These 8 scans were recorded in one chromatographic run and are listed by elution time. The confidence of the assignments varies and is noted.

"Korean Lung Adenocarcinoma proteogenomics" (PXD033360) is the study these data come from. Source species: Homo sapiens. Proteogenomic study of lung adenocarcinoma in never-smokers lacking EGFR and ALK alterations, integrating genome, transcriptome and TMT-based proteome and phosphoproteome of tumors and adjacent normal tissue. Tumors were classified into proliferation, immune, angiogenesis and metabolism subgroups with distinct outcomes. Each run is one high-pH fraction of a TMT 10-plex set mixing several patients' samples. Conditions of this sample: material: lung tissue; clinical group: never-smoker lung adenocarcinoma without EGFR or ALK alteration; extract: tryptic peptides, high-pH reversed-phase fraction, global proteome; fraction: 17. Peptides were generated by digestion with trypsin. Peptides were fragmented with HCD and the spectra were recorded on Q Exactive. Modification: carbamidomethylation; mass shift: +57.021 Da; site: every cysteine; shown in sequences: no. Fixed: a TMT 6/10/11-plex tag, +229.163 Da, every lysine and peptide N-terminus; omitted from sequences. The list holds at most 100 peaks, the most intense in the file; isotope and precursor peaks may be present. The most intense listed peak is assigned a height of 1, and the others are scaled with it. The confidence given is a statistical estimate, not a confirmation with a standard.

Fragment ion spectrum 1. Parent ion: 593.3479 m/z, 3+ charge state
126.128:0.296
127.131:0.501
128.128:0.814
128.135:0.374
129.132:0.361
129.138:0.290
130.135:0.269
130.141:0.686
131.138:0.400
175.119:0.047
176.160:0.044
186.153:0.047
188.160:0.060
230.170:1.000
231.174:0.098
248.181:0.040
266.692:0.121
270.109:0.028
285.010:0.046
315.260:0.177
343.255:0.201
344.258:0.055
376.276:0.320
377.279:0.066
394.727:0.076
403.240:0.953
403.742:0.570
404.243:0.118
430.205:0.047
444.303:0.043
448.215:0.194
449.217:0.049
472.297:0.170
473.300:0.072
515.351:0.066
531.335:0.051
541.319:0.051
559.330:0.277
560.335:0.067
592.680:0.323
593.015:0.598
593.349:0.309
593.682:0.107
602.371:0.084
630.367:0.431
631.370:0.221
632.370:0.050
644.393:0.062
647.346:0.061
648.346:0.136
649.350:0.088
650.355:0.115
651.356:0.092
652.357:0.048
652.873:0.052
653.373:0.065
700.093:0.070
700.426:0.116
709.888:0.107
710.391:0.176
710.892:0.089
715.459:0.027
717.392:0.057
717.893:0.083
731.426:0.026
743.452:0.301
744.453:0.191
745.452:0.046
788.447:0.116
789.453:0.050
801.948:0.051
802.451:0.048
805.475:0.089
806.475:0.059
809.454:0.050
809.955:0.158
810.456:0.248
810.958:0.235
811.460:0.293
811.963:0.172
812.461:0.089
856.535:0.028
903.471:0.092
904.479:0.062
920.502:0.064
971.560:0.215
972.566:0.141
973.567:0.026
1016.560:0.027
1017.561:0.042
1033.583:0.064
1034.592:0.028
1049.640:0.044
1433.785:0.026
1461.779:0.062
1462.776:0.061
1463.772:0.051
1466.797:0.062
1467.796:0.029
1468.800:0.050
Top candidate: IESALLDGSERK at M+2
Est. probability: 99%
Explained peaks: 230.170 cleaved tag, 403.240 y(5)²⁺, 128.128 tag reporter, 130.141 tag reporter, 593.015 prec³⁺ iso1, 403.742 y(5)²⁺ iso1, 127.131 tag reporter, 630.367 b(4), 131.138 tag reporter, 128.135 tag reporter, 129.132 tag reporter, 592.680 prec³⁺, 376.276 y(1), 593.349 prec³⁺ iso2, 743.452 b(5), 126.128 tag reporter, 129.138 tag reporter, 559.330 b(3), 130.135 tag reporter, 631.370 b(4) iso1, 971.560 b(7), 343.255 b(1), 744.453 b(5) iso1, 315.260 a(1), 472.297 b(2), 972.566 b(7) iso1, 266.692 y(2)²⁺, 404.243 y(5)²⁺ iso2, 788.447 y(5)-NH3, 593.682 prec³⁺ iso3, 231.174 cleaved tag iso1, 903.471 y(6)-NH3, 805.475 y(5), 602.371 a(4), 717.893 y(11)²⁺ iso1, 394.727 y(5)-NH3²⁺, 473.300 b(2) iso1, 560.335 b(3) iso1, 377.279 y(1) iso1, 515.351 y(2)-NH3, 653.373 y(10)²⁺ iso1, 920.502 y(6), 1033.583 y(7), 644.393 y(3)-NH3, 904.479 y(6)-NH3 iso1, 806.475 y(5) iso1, 717.392 y(11)²⁺, 344.258 b(1) iso1, 652.873 y(10)²⁺, 541.319 b(3)-H2O, 531.335 a(3), 789.453 y(5)-NH3 iso1, 632.370 b(4) iso2, 430.205 internal-GSER, 745.452 b(5) iso2, 444.303 a(2), 1017.561 y(7)-NH3 iso1, 1034.592 y(7) iso1, 856.535 b(6), 715.459 a(5), 1016.560 y(7)-NH3, 731.426 y(4)-NH3, 1433.785 y(11), 973.567 b(7) iso2

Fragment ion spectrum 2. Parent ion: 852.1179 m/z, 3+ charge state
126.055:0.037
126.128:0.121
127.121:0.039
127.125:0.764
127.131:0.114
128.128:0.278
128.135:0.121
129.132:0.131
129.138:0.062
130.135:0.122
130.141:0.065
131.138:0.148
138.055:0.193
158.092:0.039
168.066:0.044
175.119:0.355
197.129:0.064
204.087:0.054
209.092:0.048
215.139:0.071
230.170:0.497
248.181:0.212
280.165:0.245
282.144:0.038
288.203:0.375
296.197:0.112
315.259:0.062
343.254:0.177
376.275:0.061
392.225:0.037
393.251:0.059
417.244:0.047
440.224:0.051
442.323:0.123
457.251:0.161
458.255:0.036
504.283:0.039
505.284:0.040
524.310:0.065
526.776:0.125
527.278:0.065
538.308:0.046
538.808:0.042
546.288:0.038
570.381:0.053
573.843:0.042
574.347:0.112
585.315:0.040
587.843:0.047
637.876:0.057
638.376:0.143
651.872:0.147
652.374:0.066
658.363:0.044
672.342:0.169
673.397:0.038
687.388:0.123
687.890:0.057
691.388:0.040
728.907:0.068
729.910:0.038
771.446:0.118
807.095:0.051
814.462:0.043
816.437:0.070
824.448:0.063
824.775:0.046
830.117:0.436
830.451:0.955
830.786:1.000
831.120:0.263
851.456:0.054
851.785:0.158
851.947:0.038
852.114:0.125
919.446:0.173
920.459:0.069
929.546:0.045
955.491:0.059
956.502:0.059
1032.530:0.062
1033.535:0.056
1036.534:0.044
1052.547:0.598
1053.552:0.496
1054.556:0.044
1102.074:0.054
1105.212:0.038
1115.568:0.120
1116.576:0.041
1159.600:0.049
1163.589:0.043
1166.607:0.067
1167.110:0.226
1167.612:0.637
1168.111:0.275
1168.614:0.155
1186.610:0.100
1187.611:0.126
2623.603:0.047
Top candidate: LVQYRGEVQAM[+15.9949]LGQSTEELR at M+2
Est. probability: 99%
Explained peaks: 830.786 prec-CH4SO³⁺ iso2, 830.451 prec-CH4SO³⁺ iso1, 127.125 tag reporter, 230.170 cleaved tag, 830.117 prec-CH4SO³⁺, 288.203 y(2), 175.119 y(1), 128.128 tag reporter, 831.120 prec-CH4SO³⁺ iso3, 343.254 b(1), 919.446 y(8), 131.138 tag reporter, 651.872 b(9)²⁺, 129.132 tag reporter, 1187.611 y(11)-CH4SO iso1, 442.323 b(2), 687.388 b(10)²⁺, 130.135 tag reporter, 128.135 tag reporter, 126.128 tag reporter, 1115.568 y(10)-CH4SO, 127.131 tag reporter, 1186.610 y(11)-CH4SO, 652.374 b(9)²⁺ iso1, 130.141 tag reporter, 129.138 tag reporter, 1032.530 y(9), 315.259 a(1), 687.890 b(10)²⁺ iso1, 1033.535 y(9) iso1, 570.381 b(3), 587.843 b(8)²⁺, 417.244 y(3), 538.308 b(7)²⁺, 929.546 b(6)-NH3, 538.808 b(7)²⁺ iso1, 1116.576 y(10)-CH4SO iso1, 127.121 tag reporter, 158.092 y(1)-NH3, 546.288 y(4)

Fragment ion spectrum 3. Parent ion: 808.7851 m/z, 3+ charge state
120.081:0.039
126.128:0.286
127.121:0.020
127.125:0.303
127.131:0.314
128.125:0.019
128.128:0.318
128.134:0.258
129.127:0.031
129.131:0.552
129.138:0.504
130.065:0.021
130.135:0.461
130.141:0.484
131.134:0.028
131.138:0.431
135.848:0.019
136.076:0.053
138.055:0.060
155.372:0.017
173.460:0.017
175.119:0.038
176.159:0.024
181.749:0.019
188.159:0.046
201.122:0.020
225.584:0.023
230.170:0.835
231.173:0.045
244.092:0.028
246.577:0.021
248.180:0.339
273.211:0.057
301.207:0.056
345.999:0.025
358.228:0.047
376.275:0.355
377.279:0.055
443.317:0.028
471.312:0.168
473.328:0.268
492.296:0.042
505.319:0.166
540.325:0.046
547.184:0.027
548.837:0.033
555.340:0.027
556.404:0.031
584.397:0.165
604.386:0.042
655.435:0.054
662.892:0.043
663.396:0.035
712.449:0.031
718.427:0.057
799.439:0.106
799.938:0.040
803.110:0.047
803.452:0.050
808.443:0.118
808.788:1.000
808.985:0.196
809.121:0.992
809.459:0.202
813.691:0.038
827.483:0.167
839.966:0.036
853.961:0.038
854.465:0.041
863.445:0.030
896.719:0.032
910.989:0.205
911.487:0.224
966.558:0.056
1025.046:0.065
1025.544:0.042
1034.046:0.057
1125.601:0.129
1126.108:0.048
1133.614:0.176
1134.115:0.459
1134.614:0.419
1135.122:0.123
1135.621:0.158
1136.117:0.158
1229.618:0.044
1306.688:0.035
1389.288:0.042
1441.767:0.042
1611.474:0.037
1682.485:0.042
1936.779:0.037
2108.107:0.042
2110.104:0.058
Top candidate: AGLLAGDRLVEVN[-17.0265]GENVEK
Est. probability: 70%
Explained peaks: 808.788 prec³⁺, 809.121 prec³⁺ iso1, 230.170 cleaved tag, 129.131 tag reporter, 129.138 tag reporter, 130.141 tag reporter, 130.135 tag reporter, 131.138 tag reporter, 376.275 y(1), 128.128 tag reporter, 127.131 tag reporter, 127.125 tag reporter, 126.128 tag reporter, 128.134 tag reporter, 911.487 b(16)²⁺ iso1, 910.989 b(16)²⁺, 809.459 prec³⁺ iso2, 471.312 b(3), 827.483 b(7), 505.319 y(2), 584.397 b(4), 799.439 y(12)²⁺, 1025.046 b(18)²⁺, 718.427 y(4), 273.211 a(1), 301.207 b(1), 966.558 b(8)-NH3, 377.279 y(1) iso1, 655.435 b(5), 803.452 prec-NH3³⁺ iso1, 803.110 prec-NH3³⁺, 358.228 b(2), 540.325 b(9)-NH3²⁺, 231.173 cleaved tag iso1, 1229.618 y(9), 662.892 b(11)²⁺, 1025.544 b(18)²⁺ iso1, 492.296 b(8)²⁺, 604.386 y(3), 1441.767 y(11), 854.465 b(15)²⁺ iso1, 799.938 y(12)²⁺ iso1, 853.961 b(15)²⁺, 663.396 b(11)²⁺ iso1, 548.837 b(9)²⁺, 129.127 tag reporter, 556.404 a(4), 712.449 b(6), 443.317 a(3), 131.134 tag reporter, 244.092 internal-EN, 127.121 tag reporter, 128.125 tag reporter

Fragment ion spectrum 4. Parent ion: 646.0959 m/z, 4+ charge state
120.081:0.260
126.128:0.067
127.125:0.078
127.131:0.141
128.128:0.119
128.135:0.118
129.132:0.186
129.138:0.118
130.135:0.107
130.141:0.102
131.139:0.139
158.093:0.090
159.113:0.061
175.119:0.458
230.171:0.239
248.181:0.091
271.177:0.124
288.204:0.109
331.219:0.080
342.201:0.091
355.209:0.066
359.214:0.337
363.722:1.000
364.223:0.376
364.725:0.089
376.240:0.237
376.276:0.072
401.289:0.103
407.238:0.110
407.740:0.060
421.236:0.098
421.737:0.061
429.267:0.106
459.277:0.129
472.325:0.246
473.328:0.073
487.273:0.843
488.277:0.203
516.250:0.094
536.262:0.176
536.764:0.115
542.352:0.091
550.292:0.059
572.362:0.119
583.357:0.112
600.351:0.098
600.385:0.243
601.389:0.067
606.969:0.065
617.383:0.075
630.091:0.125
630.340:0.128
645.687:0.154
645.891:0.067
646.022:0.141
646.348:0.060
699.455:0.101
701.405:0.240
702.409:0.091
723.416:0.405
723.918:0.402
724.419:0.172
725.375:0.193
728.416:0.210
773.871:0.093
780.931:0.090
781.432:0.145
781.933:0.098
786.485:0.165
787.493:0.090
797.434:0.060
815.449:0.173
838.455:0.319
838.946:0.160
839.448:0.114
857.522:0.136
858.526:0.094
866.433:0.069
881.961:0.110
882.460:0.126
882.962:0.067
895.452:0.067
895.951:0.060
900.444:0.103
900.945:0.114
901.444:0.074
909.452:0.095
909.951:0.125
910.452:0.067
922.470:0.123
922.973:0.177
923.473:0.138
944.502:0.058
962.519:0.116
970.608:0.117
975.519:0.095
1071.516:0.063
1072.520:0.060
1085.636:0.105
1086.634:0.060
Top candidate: EQLM[+15.9949]ASDDFGRDLASVQALLR at M+1
Est. probability: 90%
Explained peaks: 487.273 b(2), 175.119 y(1), 723.416 y(13)²⁺, 723.918 y(13)²⁺ iso1, 359.214 b(1), 120.081 imm F, 472.325 y(4), 600.385 y(5), 230.171 cleaved tag, 488.277 b(2) iso1, 129.132 tag reporter, 724.419 y(13)²⁺ iso2, 786.485 y(7), 781.432 y(14)²⁺ iso1, 127.131 tag reporter, 131.139 tag reporter, 857.522 y(8), 459.277 a(2), 882.460 y(16)²⁺ iso1, 271.177 y(2)-NH3, 572.362 a(3), 128.128 tag reporter, 128.135 tag reporter, 129.138 tag reporter, 970.608 y(9), 583.357 y(5)-NH3, 881.961 y(16)²⁺, 288.204 y(2), 130.135 tag reporter, 429.267 y(8)²⁺, 1085.636 y(10), 401.289 y(3), 130.141 tag reporter, 699.455 y(6), 600.351 b(3), 781.933 y(14)²⁺ iso2, 858.526 y(8) iso1, 780.931 y(14)²⁺, 787.493 y(7) iso1, 158.093 y(1)-NH3, 331.219 a(1), 127.125 tag reporter, 473.328 y(4) iso1, 126.128 tag reporter, 601.389 y(5) iso1, 882.962 y(16)²⁺ iso2, 1071.516 b(8)-CH4SO, 1072.520 b(8)-CH4SO iso1, 1086.634 y(10) iso1

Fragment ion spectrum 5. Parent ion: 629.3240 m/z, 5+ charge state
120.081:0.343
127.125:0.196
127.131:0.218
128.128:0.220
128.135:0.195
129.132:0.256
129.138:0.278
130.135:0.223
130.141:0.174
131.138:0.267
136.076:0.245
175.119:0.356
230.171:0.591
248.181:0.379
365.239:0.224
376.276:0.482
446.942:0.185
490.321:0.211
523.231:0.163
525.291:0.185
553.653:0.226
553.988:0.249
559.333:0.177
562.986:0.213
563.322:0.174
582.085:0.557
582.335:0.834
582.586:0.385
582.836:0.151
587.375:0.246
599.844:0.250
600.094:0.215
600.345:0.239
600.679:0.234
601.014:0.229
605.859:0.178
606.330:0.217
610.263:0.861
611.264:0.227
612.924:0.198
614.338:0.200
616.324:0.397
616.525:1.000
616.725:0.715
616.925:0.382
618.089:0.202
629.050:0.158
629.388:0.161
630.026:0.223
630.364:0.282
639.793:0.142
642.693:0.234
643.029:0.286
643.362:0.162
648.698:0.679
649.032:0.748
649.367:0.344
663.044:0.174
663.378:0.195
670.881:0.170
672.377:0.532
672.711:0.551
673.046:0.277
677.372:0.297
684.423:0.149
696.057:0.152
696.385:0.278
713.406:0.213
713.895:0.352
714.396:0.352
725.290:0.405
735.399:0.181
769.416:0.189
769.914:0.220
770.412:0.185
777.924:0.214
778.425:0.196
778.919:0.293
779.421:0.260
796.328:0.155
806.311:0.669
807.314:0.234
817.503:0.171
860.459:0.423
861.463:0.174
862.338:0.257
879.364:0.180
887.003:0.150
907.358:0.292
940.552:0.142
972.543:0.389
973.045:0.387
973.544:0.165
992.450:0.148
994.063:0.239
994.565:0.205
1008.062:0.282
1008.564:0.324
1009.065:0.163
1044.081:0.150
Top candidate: FRPSLEERLESIISGAALM[+15.9949]ADSSCTR at M+1
Est. probability: 90%
Explained peaks: 616.525 prec-CH4SO⁵⁺ iso1, 610.263 y(5), 649.032 b(15)³⁺ iso1, 616.725 prec-CH4SO⁵⁺ iso2, 648.698 b(15)³⁺, 230.171 cleaved tag, 672.711 b(16)³⁺ iso1, 672.377 b(16)³⁺, 725.290 y(6), 616.324 prec-CH4SO⁵⁺, 972.543 b(15)²⁺, 973.045 b(15)²⁺ iso1, 616.925 prec-CH4SO⁵⁺ iso3, 175.119 y(1), 649.367 b(15)³⁺ iso2, 120.081 imm F, 1008.564 b(16)²⁺ iso1, 778.919 b(11)-NH3²⁺, 1008.062 b(16)²⁺, 129.138 tag reporter, 696.385 b(17)³⁺ iso1, 673.046 b(16)³⁺ iso2, 131.138 tag reporter, 779.421 b(11)-NH3²⁺ iso1, 129.132 tag reporter, 611.264 y(5) iso1, 130.135 tag reporter, 128.128 tag reporter, 127.131 tag reporter, 562.986 b(12)³⁺, 614.338 b(8)-NH3²⁺, 127.125 tag reporter, 128.135 tag reporter, 525.291 b(11)³⁺, 735.399 b(10)-NH3²⁺, 879.364 y(8)-CH4SO, 130.141 tag reporter, 563.322 b(12)³⁺ iso1, 670.881 b(9)-NH3²⁺, 973.544 b(15)²⁺ iso2, 1009.065 b(16)²⁺ iso2, 523.231 y(4), 796.328 y(7), 696.057 b(17)³⁺, 992.450 y(9)-CH4SO

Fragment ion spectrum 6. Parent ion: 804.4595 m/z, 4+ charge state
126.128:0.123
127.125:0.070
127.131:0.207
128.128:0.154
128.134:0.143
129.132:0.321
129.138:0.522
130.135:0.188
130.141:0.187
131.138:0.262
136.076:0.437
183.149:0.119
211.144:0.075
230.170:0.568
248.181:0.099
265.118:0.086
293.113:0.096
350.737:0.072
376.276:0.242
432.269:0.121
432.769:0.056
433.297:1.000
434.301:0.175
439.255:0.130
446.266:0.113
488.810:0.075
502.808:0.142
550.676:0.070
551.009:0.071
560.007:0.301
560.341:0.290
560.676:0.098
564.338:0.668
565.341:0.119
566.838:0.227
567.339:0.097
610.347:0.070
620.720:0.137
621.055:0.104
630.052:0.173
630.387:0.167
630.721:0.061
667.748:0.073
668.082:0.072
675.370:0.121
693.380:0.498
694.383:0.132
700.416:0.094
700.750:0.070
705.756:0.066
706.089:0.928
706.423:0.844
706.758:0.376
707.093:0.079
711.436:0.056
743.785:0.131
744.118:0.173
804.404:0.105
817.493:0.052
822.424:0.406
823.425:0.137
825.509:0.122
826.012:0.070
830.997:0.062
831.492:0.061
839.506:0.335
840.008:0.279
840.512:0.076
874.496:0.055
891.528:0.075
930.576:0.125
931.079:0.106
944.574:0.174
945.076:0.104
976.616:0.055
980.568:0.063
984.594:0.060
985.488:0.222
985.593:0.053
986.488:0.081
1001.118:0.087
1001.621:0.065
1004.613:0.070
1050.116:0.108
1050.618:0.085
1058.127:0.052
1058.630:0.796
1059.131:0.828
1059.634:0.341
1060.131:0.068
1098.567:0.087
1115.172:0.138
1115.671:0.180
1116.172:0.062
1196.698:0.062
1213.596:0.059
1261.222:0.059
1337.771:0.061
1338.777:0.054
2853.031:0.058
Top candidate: RIQTYLQSTKPIIDLYEEMGK at M+1
Est. probability: 99%
Explained peaks: 433.297 y(2), 706.089 b(14)³⁺, 706.423 b(14)³⁺ iso1, 1059.131 b(14)²⁺ iso1, 1058.630 b(14)²⁺, 564.338 y(3), 230.170 cleaved tag, 129.138 tag reporter, 693.380 y(4), 136.076 imm Y, 822.424 y(5), 706.758 b(14)³⁺ iso2, 1059.634 b(14)²⁺ iso2, 839.506 b(10)²⁺, 129.132 tag reporter, 560.007 b(10)³⁺, 560.341 b(10)³⁺ iso1, 840.008 b(10)²⁺ iso1, 131.138 tag reporter, 376.276 y(1), 566.838 b(7)²⁺, 985.488 y(6), 127.131 tag reporter, 130.135 tag reporter, 130.141 tag reporter, 1115.671 b(15)²⁺ iso1, 434.301 y(2) iso1, 944.574 b(12)²⁺, 630.052 b(12)³⁺, 744.118 b(15)³⁺ iso1, 630.387 b(12)³⁺ iso1, 128.128 tag reporter, 128.134 tag reporter, 502.808 b(6)²⁺, 1115.172 b(15)²⁺, 823.425 y(5) iso1, 694.383 y(4) iso1, 743.785 b(15)³⁺, 439.255 internal-PIID, 126.128 tag reporter, 675.370 y(4)-H2O, 565.341 y(3) iso1, 183.149 internal-PI-CO, 446.266 b(5)²⁺, 1050.116 b(14)-NH3²⁺, 945.076 b(12)²⁺ iso1, 560.676 b(10)³⁺ iso2, 567.339 b(7)²⁺ iso1, 293.113 internal-YE, 1001.118 b(13)²⁺, 1098.567 y(7), 265.118 internal-TY, 1050.618 b(14)-NH3²⁺ iso1, 986.488 y(6) iso1, 707.093 b(14)³⁺ iso3, 840.512 b(10)²⁺ iso2, 211.144 internal-PI, 891.528 b(5), 667.748 b(13)³⁺, 668.082 b(13)³⁺ iso1, 127.125 tag reporter, 610.347 b(8)²⁺, 1004.613 b(6), 1060.131 b(14)²⁺ iso3, 1001.621 b(13)²⁺ iso1, 1196.698 b(16)²⁺, 1116.172 b(15)²⁺ iso2, 830.997 b(10)-NH3²⁺, 831.492 b(10)-NH3²⁺ iso1, 630.721 b(12)³⁺ iso2, 1213.596 y(8), 1261.222 b(17)²⁺, 711.436 b(4)-NH3, 976.616 a(6), 874.496 b(5)-NH3

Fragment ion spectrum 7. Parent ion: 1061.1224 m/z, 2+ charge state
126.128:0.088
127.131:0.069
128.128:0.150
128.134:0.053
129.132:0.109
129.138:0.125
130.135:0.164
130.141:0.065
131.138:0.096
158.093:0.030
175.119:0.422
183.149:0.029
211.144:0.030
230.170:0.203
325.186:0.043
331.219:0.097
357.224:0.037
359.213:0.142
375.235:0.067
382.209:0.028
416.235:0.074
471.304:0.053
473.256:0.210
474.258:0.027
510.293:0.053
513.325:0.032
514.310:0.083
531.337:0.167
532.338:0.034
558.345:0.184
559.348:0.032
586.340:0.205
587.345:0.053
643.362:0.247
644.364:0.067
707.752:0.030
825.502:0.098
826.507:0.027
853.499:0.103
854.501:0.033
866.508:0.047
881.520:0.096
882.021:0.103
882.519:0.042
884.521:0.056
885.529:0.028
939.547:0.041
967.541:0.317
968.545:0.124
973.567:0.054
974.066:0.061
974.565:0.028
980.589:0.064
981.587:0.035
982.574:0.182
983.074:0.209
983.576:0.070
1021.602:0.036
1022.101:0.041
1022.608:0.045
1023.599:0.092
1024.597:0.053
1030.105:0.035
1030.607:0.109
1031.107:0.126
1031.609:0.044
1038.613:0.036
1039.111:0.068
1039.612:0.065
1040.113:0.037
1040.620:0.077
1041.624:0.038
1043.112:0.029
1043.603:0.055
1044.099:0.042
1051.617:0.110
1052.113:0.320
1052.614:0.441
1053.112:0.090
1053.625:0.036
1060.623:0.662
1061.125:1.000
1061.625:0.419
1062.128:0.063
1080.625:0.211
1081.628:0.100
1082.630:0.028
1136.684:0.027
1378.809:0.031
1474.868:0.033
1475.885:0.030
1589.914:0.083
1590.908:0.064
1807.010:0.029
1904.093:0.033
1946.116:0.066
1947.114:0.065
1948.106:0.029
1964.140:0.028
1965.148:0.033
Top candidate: EGGLGPLNIPLLADVTRR at M+1
Est. probability: 99%
Explained peaks: 1061.125 prec²⁺ iso1, 1060.623 prec²⁺, 1052.614 prec-NH3²⁺ iso1, 175.119 y(1), 1061.625 prec²⁺ iso2, 1052.113 prec-NH3²⁺, 967.541 b(8), 643.362 b(5), 1080.625 b(9), 473.256 b(3), 586.340 b(4), 230.170 cleaved tag, 558.345 a(4), 531.337 y(4), 130.135 tag reporter, 128.128 tag reporter, 359.213 b(1), 129.138 tag reporter, 968.545 b(8) iso1, 1051.617 prec-H2O²⁺, 129.132 tag reporter, 853.499 b(7), 882.021 y(17)²⁺ iso1, 1081.628 b(9) iso1, 825.502 a(7), 331.219 y(2), 881.520 y(17)²⁺, 131.138 tag reporter, 1023.599 y(9)-NH3, 1053.112 prec-NH3²⁺ iso2, 126.128 tag reporter, 1589.914 b(14), 514.310 y(4)-NH3, 1040.620 y(9), 416.235 b(2), 127.131 tag reporter, 644.364 b(5) iso1, 1946.116 b(17), 1947.114 b(17) iso1, 130.141 tag reporter, 1590.908 b(14) iso1, 1062.128 prec²⁺ iso3, 974.066 b(17)²⁺ iso1, 973.567 b(17)²⁺, 128.134 tag reporter, 1024.597 y(9)-NH3 iso1, 587.345 b(4) iso1, 510.293 internal-PLLAD, 325.186 internal-PLN, 882.519 y(17)²⁺ iso2, 939.547 a(8), 1041.624 y(9) iso1, 357.224 internal-VTR, 532.338 y(4) iso1, 854.501 b(7) iso1, 513.325 y(4)-H2O, 559.348 a(4) iso1, 158.093 y(1)-NH3, 211.144 internal-PL, 1948.106 b(17) iso2, 183.149 internal-PL-CO, 974.565 b(17)²⁺ iso2, 382.209 internal-GPLN, 1082.630 b(9) iso2, 1136.684 y(10)-NH3, 826.507 a(7) iso1, 474.258 b(3) iso1

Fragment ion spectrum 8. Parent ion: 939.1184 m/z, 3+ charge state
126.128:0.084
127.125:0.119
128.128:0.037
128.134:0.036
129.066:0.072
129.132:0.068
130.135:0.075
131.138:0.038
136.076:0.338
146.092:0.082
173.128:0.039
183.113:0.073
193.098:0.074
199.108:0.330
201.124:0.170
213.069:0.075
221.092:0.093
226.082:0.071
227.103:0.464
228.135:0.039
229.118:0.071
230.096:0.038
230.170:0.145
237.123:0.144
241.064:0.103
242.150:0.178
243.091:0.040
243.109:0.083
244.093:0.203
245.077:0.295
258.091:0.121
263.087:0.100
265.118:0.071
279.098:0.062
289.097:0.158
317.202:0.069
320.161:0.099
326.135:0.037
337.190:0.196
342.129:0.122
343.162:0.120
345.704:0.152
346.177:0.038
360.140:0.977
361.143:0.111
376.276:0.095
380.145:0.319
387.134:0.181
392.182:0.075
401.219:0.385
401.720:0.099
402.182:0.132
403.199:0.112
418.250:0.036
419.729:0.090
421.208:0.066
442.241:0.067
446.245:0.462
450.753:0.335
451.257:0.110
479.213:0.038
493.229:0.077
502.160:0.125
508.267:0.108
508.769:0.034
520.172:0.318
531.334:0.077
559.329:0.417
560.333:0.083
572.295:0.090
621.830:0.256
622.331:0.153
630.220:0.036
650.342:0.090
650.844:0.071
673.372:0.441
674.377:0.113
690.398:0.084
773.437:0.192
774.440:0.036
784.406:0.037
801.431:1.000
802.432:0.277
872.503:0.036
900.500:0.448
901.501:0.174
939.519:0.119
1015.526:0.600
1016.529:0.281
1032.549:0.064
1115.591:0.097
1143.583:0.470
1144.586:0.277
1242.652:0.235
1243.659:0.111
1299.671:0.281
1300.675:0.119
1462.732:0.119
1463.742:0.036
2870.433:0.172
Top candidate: SELNQVDQVGYVTYDILQCPED at M+1
Est. probability: 99%
Explained peaks: 801.431 b(5), 360.140 y(3), 1015.526 b(7), 1143.583 b(8), 227.103 internal-PE, 446.245 b(2), 900.500 b(6), 673.372 b(4), 559.329 b(3), 136.076 imm Y, 199.108 internal-PE-CO, 380.145 internal-TYD, 520.172 y(4), 245.077 y(2)-H2O, 1016.529 b(7) iso1, 1299.671 b(10), 1144.586 b(8) iso1, 802.432 b(5) iso1, 1242.652 b(9), 244.093 internal-DQ, 773.437 a(5), 387.134 internal-CPE, 242.150 internal-LQ, 901.501 b(6) iso1, 201.124 internal-VT, 289.097 internal-QC, 230.170 cleaved tag, 237.123 internal-TY-CO, 402.182 internal-LQC, 502.160 y(4)-H2O, 342.129 y(3)-H2O, 258.091 internal-CP, 343.162 internal-QVD, 1300.675 b(10) iso1, 127.125 tag reporter, 1462.732 b(11), 674.377 b(4) iso1, 1243.659 b(9) iso1, 361.143 y(3) iso1, 263.087 y(2), 320.161 internal-VGY, 1115.591 a(8), 221.092 internal-GY, 126.128 tag reporter, 243.109 internal-NQ, 560.333 b(3) iso1, 531.334 a(3), 493.229 internal-TYDI, 130.135 tag reporter, 392.182 internal-YDI, 193.098 internal-GY-CO, 183.113 internal-VT-H2O, 229.118 internal-DI, 265.118 internal-TY, 317.202 b(1), 129.132 tag reporter, 421.208 internal-GYVT, 279.098 internal-YD, 228.135 internal-LN, 173.128 internal-VT-CO, 131.138 tag reporter, 479.213 internal-VTYD, 230.096 internal-CP-CO, 784.406 b(5)-NH3, 128.128 tag reporter, 774.440 a(5) iso1, 128.134 tag reporter, 872.503 a(6), 630.220 y(5)-H2O, 1463.742 b(11) iso1, 418.250 a(2)